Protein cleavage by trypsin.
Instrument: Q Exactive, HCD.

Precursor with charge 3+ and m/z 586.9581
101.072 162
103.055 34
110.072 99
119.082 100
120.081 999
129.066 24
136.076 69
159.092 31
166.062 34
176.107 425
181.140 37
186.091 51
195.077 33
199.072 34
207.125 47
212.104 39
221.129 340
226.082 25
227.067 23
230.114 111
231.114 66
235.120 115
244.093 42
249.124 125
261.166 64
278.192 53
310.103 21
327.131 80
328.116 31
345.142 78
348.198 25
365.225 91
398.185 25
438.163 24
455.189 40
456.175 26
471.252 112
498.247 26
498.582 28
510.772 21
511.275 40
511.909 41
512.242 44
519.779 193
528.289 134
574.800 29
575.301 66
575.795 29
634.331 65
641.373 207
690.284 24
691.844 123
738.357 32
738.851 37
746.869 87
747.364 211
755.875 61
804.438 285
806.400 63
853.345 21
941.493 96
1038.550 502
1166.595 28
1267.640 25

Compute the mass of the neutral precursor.
Computed: 1757.852 Da. Method: (m/z − 1.00728) × 3.

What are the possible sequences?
{"FTQDTQPHYIYSPR(+6)": "very high, 99%"}

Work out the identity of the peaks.
y1 at 181.140; y2 at 278.192; y3 at 365.225; y4 at 528.289; y5 at 641.373; y6 at 804.438; y7 at 941.493; y7++ at 471.252; y8 at 1038.550; y8++ at 519.779; y10++ at 634.331; y11++ at 691.844; y12++ at 755.875; y13++ at 806.400; b2 at 249.124; y2-NH3 at 261.166; y3-NH3 at 348.198; y8-H2O++ at 510.772; y9-H2O++ at 574.800; y12-H2O++ at 746.869; y12-NH3++ at 747.364; b2-H2O at 231.114; a2 at 221.129; internal-PH-CO at 207.125; internal-TQ-H2O at 212.104; internal-TQ at 230.114; internal-PH at 235.120; internal-QD at 244.093; internal-TQD-H2O at 327.131; internal-TQD at 345.142; internal-PHY at 398.185; Imm-Q at 101.072; Imm-H at 110.072; Imm-F at 120.081; Imm-Y at 136.076

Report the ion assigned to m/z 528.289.
The ion y4 gives the peak at m/z 528.289; it corresponds to the last 4 residues (YSPR), charge 1+.